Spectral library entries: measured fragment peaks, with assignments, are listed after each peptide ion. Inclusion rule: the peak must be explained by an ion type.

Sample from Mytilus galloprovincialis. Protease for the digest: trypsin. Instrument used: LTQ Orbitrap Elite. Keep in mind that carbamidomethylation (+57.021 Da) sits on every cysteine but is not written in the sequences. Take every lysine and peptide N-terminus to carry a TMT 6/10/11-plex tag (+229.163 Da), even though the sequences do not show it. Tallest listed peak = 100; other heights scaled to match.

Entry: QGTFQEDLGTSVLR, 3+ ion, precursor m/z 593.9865
101.07  12 = Imm-Q
102.05  7 = Imm-E
120.08  78 = Imm-F
175.12  27 = y1
230.17  21 = tag ion
271.18  14 = y2-NH3
276.14  4 = int(FQ)
288.20  6 = y2
330.23  6 = a1
358.23  20 = b1
387.27  3 = y3
415.25  29 = b2
474.30  12 = y4
488.30  30 = a3
498.29  24 = b3-H2O
516.30  100 = b3
557.34  7 = y5-H2O
575.35  10 = y5
614.36  25 = y6-H2O
632.37  58 = y6
635.37  26 = a4
645.36  5 = b4-H2O
663.37  41 = b4
727.45  11 = y7-H2O
745.46  23 = y7
763.43  10 = a5
791.43  15 = b5
842.47  8 = y8-H2O
860.49  19 = y8
971.51  6 = y9-H2O
989.53  6 = y9
1018.46  7 = b7-NH3
1035.49  21 = b7
Posterior probability: 0.99

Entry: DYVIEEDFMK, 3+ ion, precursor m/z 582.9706
102.05  24 = Imm-E
120.08  48 = Imm-F
136.08  27 = Imm-Y
230.17  100 = tag ion
345.20  36 = b1
376.27  63 = y1
480.26  45 = a2
507.31  68 = y2
508.26  83 = b2
579.33  57 = a3
607.33  97 = b3
720.41  44 = b4
849.45  23 = b5
Posterior probability: 0.99

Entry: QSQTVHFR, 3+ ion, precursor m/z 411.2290
101.07  15 = Imm-Q
110.07  100 = Imm-H
120.08  16 = Imm-F
175.12  53 = y1
230.13  17 = y3++
230.17  99 = tag ion
305.16  13 = y2-NH3
322.19  62 = y2
330.23  31 = a1
358.23  69 = b1
417.27  17 = a2
427.25  16 = b2-H2O
428.23  9 = b2-NH3
442.22  28 = y3-NH3
459.25  83 = y3
545.32  20 = a3
558.31  18 = y4
573.32  48 = b3
646.37  10 = a4
656.36  10 = b4-H2O
659.36  17 = y5
674.36  14 = b4
Posterior probability: 0.99

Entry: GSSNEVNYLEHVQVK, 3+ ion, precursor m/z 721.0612
102.05  7 = Imm-E
110.07  58 = Imm-H
136.08  44 = Imm-Y
209.14  16 = int(HV-CO)
214.12  5 = int(VN)
230.17  59 = tag ion
237.13  7 = int(HV)
249.10  7 = int(EH-H2O)
267.11  10 = int(EH)
365.19  4 = int(HVQ)
376.28  57 = y1
380.19  4 = int(LEH)
461.25  6 = b3
475.35  26 = y2
547.30  4 = a4
575.30  34 = b4
585.39  5 = y3-H2O
586.38  14 = y3-NH3
603.40  49 = y3
676.35  25 = a5
702.47  36 = y4
704.34  100 = b5
775.42  12 = a6
803.41  35 = b6
839.53  13 = y5
889.46  10 = a7
917.45  74 = b7
968.57  9 = y6
1052.52  13 = a8
1080.52  29 = b8
1193.60  12 = b9
1322.65  23 = b10
Posterior probability: 0.99

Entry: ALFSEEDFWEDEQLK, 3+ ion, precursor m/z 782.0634
102.05  9 = Imm-E
120.08  30 = Imm-F
159.09  59 = Imm-W
230.17  27 = tag ion
376.28  33 = y1
414.29  29 = b2
489.36  20 = y2
561.36  31 = b3
648.39  12 = b4
777.43  24 = b5
861.48  15 = y5
1021.51  100 = b7
Posterior probability: 0.99